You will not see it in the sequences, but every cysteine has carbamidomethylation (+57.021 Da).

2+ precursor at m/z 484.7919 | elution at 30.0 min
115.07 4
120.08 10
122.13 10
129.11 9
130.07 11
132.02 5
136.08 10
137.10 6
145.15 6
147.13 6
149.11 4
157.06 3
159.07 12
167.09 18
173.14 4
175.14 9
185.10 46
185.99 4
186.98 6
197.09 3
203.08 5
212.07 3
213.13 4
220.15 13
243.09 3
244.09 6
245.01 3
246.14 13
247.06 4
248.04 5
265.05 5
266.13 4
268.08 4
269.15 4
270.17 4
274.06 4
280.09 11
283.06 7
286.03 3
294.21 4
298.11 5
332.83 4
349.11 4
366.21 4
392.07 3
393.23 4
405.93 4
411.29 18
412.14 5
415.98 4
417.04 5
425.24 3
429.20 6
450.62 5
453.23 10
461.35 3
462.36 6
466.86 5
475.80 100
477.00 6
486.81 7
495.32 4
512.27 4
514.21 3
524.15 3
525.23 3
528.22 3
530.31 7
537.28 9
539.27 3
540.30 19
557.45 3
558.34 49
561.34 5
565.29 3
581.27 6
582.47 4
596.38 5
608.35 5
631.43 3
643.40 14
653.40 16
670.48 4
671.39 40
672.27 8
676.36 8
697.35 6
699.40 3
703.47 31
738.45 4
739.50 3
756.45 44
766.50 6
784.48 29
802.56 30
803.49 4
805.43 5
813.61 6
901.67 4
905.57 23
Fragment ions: {"136.08": "imm(Y)", "167.09": "y1-H2O+", "185.10": "y1+", "411.29": "y3+ or b3-H2O+", "429.20": "b3+", "475.80": "prec-H2O++", "540.30": "y4+ or b4-H2O+", "558.34": "b4+", "643.40": "a5+", "653.40": "b5-H2O+", "671.39": "b5+", "672.27": "b5+ 13C", "703.47": "y5+", "766.50": "b6-H2O+", "784.48": "b6+", "802.56": "y6+", "803.49": "y6+ 13C"}
Ranking:
1. R[Label:13C(6)15N(4)]VYEILR[Label:13C(6)15N(4)], 99%
Modified residues: a heavy SILAC label on R1 and a heavy SILAC label on R7 | Chemical formula: C31[13C]12H73N5[15N]8O11 | Precursor error: -2.6 ppm | Protein: Histone acetyltransferase type B catalytic subunit (HAT1, O14929) | Residues: 330-336 | Observed mass: 967.569 Da

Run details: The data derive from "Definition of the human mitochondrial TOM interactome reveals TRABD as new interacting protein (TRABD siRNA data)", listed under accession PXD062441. organism=Homo sapiens. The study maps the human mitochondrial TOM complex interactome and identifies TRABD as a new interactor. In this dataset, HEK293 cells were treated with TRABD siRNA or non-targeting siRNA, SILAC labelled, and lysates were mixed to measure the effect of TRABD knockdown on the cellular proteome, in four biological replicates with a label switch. Sample details: strain: HEK293 Flp-In T-REx; material: whole cell lysate; medium: SILAC DMEM high glucose with 10% dialyzed FBS; time: 72 h after siRNA transfection; silac mix: TRABD siRNA versus non-targeting siRNA. The proteins were cleaved with trypsin. MS instrument: Orbitrap Ascend | fragmentation: HCD. Fragment masses are of low resolution, good to about 0.5 m/z.